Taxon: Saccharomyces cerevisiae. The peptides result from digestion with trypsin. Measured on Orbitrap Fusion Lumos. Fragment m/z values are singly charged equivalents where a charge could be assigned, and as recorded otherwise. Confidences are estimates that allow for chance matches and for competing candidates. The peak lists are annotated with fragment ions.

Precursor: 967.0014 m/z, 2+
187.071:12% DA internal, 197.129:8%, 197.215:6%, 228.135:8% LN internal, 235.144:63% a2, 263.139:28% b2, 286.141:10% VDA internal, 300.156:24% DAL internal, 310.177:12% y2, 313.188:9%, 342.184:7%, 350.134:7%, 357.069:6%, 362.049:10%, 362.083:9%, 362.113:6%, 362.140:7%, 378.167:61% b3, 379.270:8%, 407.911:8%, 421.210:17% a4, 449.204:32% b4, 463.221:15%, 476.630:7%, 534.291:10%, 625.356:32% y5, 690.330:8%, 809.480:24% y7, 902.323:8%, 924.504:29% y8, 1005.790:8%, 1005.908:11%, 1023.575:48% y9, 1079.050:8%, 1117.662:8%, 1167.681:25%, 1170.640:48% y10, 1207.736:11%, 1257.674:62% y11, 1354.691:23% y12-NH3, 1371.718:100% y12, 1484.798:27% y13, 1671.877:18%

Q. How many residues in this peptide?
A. 17 amino acid residues.

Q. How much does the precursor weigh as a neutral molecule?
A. 1931.988 Da, from (m/z − 1.00728) × 2.

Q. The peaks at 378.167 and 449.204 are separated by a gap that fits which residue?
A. Taking the difference yields 71.037, in agreement with alanine (A), residue mass 71.037.

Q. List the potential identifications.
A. YVDALNSFVDAITTLYK - very high

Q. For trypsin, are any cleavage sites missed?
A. No missed sites.

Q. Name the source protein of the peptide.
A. Trafficking protein particle complex II-specific subunit 120 (TRS120, Q04183), residues 289 to 305.